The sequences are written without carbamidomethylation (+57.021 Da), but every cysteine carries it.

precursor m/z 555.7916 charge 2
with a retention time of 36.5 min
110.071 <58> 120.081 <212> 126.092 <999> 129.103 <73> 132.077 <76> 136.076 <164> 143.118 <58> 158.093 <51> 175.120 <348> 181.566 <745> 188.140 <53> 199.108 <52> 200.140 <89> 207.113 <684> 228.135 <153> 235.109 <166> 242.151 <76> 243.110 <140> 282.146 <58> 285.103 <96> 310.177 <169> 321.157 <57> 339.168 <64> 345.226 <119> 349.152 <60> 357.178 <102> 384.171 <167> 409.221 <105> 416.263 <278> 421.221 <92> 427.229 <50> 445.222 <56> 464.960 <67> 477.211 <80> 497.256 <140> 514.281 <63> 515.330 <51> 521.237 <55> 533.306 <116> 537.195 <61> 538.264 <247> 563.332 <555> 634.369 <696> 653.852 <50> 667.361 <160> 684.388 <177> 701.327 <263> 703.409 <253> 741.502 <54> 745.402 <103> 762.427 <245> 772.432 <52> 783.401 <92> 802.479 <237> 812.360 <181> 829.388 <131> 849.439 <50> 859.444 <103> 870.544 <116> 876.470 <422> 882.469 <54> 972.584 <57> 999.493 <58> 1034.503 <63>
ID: SFNQAFAK[Acetyl]R
Estimated confidence: 0.99
Also possible: none
Monoisotopic mass: 1109.5618 Da
Precursor mass error: +6.2 ppm
Intensity explained: 49%
Backbone bonds with an ion: 7 of 8
Organism: Saccharomyces cerevisiae
Neutral mass: 1109.569 Da
Order not shown by the fragments: S1-F2
Identified fragments: 126.092 (imm. K(ac)-NH3), 634.369 (y(5)), 207.113 (a(2)), 563.332 (y(4)), 876.470 (y(7)), 175.120 (y(1)), 416.263 (y(3)), 762.427 (y(6)), 120.081 (imm. F), 235.109 (b(2)), 345.226 (y(2)), 859.444 (y(7)-NH3), 745.402 (y(6)-NH3), 477.211 (b(4)), 349.152 (b(3)), 143.118 (imm. K(ac)), 321.157 (a(3)), 158.093 (y(1)-NH3)

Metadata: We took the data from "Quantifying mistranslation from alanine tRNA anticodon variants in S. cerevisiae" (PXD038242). The sample under study is from Saccharomyces cerevisiae. Experimental condition: material: cells; medium: medium lacking leucine and uracil. Digestion: trypsin. MS2 spectra: HCD, acquired on Orbitrap Eclipse.